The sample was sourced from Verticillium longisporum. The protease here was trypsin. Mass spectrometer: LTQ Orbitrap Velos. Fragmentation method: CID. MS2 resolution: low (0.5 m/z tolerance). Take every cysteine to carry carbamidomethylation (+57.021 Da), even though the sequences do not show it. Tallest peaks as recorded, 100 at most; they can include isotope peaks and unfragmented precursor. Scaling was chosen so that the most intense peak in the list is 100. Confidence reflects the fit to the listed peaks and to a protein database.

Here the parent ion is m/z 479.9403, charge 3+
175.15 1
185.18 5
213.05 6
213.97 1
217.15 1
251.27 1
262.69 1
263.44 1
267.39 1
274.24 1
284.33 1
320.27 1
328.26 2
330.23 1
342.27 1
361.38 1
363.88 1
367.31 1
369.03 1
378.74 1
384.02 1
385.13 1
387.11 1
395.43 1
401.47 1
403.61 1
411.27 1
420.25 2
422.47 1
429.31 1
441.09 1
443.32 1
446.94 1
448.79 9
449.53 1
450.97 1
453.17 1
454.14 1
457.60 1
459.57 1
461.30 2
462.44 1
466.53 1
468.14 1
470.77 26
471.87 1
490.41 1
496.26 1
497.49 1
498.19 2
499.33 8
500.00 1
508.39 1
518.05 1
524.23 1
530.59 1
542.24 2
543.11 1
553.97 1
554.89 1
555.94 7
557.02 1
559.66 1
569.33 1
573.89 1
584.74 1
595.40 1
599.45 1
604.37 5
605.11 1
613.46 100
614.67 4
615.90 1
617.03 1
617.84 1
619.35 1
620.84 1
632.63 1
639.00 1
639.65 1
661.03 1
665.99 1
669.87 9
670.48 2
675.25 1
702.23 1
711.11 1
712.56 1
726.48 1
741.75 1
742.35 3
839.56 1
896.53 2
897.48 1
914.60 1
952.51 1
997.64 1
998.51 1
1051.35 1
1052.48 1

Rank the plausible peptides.
1. VLDLTGLSDIHVR (99%)

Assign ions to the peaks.
185.18 (a2) | 213.05 (b2) | 328.26 (b3) | 448.79 (y8^2 or b9-H2O^2) | 499.33 (y9^2) | 555.94 (y10^2) | 604.37 (y11-H2O^2) | 613.46 (y11^2) | 669.87 (y12^2)